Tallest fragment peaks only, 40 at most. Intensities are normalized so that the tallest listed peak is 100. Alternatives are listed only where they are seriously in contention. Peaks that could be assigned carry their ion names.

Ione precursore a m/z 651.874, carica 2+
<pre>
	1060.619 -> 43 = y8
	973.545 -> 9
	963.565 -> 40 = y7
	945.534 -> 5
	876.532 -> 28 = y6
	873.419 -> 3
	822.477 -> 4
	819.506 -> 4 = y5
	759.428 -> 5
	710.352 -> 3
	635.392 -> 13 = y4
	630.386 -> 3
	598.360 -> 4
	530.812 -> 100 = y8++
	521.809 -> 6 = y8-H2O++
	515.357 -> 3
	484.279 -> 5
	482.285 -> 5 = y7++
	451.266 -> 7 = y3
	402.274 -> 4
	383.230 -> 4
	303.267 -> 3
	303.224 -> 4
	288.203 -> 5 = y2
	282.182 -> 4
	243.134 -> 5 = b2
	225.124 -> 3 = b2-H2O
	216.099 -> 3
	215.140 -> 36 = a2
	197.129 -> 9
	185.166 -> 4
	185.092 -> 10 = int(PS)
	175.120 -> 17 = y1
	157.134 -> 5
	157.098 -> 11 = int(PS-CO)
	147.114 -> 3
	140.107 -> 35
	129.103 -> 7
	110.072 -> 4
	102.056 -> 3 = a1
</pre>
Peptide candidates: {"ELPSGK[Propionyl]K[Propionyl]YLR": "90%"}
Formula: C60H99N15O17; Calculated monoisotopic mass: 1301.7343 Da; Intensity explained: 72%; Cleavages seen: 8 of 9; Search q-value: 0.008; Protein: Peroxiredoxin-6 (PRDX6, P30041); Protein positions: 210-219; Protein's organism: Homo sapiens; Measured neutral mass: 1301.733 Da

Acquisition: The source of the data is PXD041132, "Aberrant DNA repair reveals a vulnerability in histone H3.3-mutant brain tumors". The biological source of the sample is Homo sapiens. Experimental condition: strain: U2OS; material: cells (histone gel bands from total extract). Digestion protease: trypsin. Instrument used: Q Exactive HF. Fragmentation used: HCD.